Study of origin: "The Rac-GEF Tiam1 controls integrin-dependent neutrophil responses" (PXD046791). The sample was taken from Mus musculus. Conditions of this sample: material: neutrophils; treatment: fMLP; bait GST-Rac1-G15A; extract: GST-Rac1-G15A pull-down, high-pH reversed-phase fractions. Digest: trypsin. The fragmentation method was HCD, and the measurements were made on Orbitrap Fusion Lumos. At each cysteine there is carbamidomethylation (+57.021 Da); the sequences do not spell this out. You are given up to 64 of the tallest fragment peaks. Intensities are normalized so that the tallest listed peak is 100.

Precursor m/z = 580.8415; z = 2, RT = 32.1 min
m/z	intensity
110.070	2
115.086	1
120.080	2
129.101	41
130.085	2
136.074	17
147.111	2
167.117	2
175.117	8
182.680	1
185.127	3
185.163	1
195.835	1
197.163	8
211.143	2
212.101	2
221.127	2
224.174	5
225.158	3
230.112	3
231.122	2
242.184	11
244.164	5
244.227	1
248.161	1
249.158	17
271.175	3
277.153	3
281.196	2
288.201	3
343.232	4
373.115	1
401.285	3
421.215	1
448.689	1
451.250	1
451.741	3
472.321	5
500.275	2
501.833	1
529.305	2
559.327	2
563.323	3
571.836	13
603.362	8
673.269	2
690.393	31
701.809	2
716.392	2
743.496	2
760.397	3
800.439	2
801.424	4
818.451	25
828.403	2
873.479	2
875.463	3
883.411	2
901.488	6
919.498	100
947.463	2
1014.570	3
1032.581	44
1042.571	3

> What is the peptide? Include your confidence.
  KLTQSMAIIR: firm, 99%

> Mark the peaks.
y(1) 175.117 | AI internal 185.127 | TQ-18 internal 212.101 | b(2)-18 224.174 | b(2)-17 225.158 | TQ internal 230.112 | b(2) 242.184 | y(2)-17 271.175 | y(2) 288.201 | b(3) 343.232 | y(3) 401.285 | y(8)-18^2 451.250 | y(8)-17^2 451.741 | y(4) 472.321 | precursor-18^2 571.836 | y(5) 603.362 | y(6) 690.393 | b(7) 760.397 | y(7)-18 800.439 | y(7)-17 801.424 | y(7) 818.451 | b(8) 873.479 | y(8)-18 901.488 | y(8) 919.498 | y(9)-18 1014.570 | y(9) 1032.581